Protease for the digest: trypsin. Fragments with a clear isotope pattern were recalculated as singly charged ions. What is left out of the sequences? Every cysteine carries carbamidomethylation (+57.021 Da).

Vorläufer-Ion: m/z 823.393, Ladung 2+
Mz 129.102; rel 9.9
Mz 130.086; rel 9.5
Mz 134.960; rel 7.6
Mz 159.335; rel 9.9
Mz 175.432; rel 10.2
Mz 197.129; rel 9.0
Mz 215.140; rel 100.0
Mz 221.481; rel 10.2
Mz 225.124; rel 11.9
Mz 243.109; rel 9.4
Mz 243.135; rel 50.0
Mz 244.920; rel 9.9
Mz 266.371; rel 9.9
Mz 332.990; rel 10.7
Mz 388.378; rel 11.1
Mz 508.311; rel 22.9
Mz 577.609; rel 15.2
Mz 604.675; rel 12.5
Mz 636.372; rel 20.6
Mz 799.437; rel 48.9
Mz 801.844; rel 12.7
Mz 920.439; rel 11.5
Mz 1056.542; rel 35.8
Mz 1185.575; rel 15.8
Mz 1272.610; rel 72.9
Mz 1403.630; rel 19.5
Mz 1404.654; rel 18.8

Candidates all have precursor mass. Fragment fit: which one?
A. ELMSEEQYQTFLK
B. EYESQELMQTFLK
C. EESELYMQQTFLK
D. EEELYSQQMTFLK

ELMSEEQYQTFLK, option A. The number of matched b and y ions is 8 for A, 2 for B, 2 for C and 1 for D.

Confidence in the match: 0.99
Fragment ions: y4 508.311; y5 636.372; y6 799.437; y8 1056.542; y9 1185.575; y10 1272.610; y11 1403.630; b2 243.135; y1-18 129.102; y1-17 130.086; b2-18 225.124; a2 215.140